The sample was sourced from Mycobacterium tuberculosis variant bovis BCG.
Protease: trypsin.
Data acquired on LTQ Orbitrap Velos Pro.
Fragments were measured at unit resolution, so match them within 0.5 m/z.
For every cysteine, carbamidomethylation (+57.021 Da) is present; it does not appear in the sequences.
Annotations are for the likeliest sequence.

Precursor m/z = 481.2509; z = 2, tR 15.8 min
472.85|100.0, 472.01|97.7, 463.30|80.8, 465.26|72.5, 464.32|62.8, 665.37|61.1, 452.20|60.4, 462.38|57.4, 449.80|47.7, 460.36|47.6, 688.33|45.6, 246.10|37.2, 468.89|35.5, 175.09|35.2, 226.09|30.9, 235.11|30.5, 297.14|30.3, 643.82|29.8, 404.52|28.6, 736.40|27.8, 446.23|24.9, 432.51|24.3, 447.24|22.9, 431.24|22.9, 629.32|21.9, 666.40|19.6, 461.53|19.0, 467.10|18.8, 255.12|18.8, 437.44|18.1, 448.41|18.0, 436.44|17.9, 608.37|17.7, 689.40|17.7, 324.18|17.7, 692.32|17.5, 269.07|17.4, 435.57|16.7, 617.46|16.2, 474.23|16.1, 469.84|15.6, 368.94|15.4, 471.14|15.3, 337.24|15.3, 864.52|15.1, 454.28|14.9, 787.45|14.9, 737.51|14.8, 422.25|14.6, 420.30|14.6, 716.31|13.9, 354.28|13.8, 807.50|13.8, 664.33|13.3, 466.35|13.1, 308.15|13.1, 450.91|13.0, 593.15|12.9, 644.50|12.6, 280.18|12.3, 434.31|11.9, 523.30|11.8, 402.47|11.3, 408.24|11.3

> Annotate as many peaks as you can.
472.01 (prec-H2O(2+)), 665.37 (y6), 246.10 (y2), 175.09 (y1), 226.09 (b3), 297.14 (b4), 736.40 (y7), 666.40 (y6 iso1), 608.37 (y5), 269.07 (a4), 864.52 (y9), 787.45 (b9), 737.51 (y7 iso1), 716.31 (b8), 354.28 (b5), 807.50 (y8)

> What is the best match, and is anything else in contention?
PGAAGQPHAR
Probability: 99%